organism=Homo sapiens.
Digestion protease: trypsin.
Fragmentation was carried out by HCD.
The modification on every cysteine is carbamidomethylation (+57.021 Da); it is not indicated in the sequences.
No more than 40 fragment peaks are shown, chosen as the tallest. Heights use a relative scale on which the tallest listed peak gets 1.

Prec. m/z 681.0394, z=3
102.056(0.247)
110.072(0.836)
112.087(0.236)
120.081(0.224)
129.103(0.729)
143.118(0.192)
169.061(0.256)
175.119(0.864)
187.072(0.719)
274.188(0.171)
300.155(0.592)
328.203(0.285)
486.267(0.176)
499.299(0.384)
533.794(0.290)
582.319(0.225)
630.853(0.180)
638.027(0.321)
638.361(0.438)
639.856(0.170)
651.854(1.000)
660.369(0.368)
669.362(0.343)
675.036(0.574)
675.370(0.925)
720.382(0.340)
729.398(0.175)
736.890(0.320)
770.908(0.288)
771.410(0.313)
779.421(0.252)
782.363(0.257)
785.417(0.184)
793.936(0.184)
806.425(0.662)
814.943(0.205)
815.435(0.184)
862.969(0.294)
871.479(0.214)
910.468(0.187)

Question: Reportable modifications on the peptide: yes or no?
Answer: No.

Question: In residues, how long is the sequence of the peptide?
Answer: The peptide is 19 residues long.

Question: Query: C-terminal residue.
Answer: Residue: arginine (R).

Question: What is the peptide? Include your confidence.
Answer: EGLLATHPRPGQERPGVAR
Certainty: high

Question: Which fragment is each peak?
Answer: 102.056 [a1] | 110.072 [immonium H] | 112.087 [immonium R-NH3] | 169.061 [b2-H2O] | 175.119 [y1] | 187.072 [b2] | 300.155 [b3] | 328.203 [y6^2] | 499.299 [y5] | 533.794 [y10^2] | 638.027 [y18^3] | 638.361 [y18^3 M+1] | 651.854 [y12-NH3^2] | 660.369 [y12^2] | 675.036 [prec-H2O^3] | 675.370 [prec-NH3^3] | 720.382 [y13-NH3^2] | 770.908 [y14-NH3^2] | 771.410 [y14-NH3^2 M+1] | 779.421 [y14^2] | 806.425 [y15-NH3^2] | 814.943 [y15^2] | 862.969 [y16-NH3^2] | 871.479 [y16^2]